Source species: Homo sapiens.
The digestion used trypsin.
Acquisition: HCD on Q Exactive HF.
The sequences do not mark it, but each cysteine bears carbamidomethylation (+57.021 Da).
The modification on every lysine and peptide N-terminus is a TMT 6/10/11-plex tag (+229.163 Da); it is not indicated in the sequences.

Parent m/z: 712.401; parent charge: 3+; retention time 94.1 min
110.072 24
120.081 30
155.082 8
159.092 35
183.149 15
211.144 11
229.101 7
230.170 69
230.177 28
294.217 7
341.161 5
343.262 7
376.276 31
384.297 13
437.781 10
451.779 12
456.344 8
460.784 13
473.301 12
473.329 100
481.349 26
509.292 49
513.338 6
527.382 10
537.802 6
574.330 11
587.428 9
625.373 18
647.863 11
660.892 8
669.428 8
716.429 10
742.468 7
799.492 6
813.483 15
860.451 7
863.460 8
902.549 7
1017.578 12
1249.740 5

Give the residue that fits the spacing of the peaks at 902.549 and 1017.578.
Gap of 115.029 observed, consistent with residue mass 115.027 for asparagine (N) with deamidation.

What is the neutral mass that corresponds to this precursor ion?
Neutral mass: 2134.181 Da; formula: (m/z − 1.00728) × 3.

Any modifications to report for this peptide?
Yes, this peptide has deamidation on N4.

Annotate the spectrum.
| m/z | ion |
|---|---|
| 376.276 | y1 |
| 473.329 | y2 |
| 716.429 | y4 |
| 813.483 | y5 |
| 587.428 | b1 |
| 294.217 | b1++ |
| 902.549 | b3 |
| 451.779 | b3++ |
| 1017.578 | b4 |
| 509.292 | b4++ |
| 537.802 | b5++ |
| 155.082 | int(PG) |
| 341.161 | int(PGW) |
| 120.081 | Imm-F |
| 159.092 | Imm-W |
| 230.170 | tag ion |

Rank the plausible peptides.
{"KWEN(deam)GTFPGWPK": "almost certain"}

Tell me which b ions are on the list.
b1, b3, b4 and b5.